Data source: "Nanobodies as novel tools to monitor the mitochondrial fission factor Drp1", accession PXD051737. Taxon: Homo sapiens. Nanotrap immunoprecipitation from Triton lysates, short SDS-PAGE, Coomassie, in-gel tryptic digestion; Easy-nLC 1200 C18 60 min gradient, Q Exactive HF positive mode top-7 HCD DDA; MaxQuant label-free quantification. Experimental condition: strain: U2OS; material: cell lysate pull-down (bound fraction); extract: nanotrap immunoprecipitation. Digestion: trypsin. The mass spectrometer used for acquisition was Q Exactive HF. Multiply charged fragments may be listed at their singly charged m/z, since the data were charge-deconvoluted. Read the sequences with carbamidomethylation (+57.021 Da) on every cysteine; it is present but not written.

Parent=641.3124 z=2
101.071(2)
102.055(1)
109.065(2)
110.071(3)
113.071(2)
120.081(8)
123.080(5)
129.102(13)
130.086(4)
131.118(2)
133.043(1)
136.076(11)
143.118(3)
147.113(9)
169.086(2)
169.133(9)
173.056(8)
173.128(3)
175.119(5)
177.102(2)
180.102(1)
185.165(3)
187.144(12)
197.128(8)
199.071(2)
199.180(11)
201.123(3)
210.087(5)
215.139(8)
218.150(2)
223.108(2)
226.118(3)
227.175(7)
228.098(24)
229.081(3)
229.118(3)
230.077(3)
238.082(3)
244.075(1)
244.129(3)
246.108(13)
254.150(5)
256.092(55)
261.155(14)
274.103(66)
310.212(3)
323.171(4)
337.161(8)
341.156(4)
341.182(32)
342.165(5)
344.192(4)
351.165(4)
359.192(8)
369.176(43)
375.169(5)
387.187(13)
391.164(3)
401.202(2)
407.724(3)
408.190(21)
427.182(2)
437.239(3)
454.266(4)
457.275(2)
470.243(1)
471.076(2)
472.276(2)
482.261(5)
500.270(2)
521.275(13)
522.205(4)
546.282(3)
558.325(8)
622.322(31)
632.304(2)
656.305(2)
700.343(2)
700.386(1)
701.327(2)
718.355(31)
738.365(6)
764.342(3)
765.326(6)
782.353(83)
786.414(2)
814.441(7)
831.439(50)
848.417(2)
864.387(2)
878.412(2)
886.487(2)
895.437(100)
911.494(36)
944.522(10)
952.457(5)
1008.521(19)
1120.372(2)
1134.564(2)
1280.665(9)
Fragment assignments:
y1 +K 147.113
y2 +N 261.155
y3 +M[Oxidation] 408.190
y4 +L 521.275
y5 +T 622.322
y6 +C 782.353
y7 +L 895.437
y8 +I 1008.521
b2 +DG 173.056
b3 +T 274.103
b4 +I 387.187
b5 +L 500.270
y1-H2O 129.102
y1-NH3 130.086
y2-NH3 244.129
y3-CH4SO 344.192
y3-NH3 391.164
y4-CH4SO 457.275
y5-CH4SO 558.325
y6-CH4SO 718.355
y6-H2O 764.342
y6-NH3 765.326
y7-CH4SO 831.439
y7-NH3 878.412
y8-CH4SO 944.522
y9-H2O++ 546.282
b3-H2O 256.092
b4-H2O 369.176
b5-H2O 482.261
a3 246.108
a4 359.192
a5 472.276
p-H2O++ 632.304
internal TI-CO 187.144
internal TI-H2O 197.128
internal IL-CO 199.180
internal TI 215.139
internal IL 227.175
internal LCT 375.169
internal CTLM[Oxidation] 522.205
imm. C(cam) 133.043
Peptide: DGTILCTLM[Oxidation]NK
ID confidence: 99%
Modified residues: oxidation on M9; Formula: C52H92N14O19S2; Theoretical neutral mass: 1280.6105 Da; Mass error: -0.2 ppm; Bonds covered: 9 of 10; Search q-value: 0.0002; From protein: Calponin-2 (CNN2, Q99439); Residues: 56-66; Taxon: Homo sapiens; Measured neutral mass: 1280.610 Da; Residues the ladder does not order: D1-G2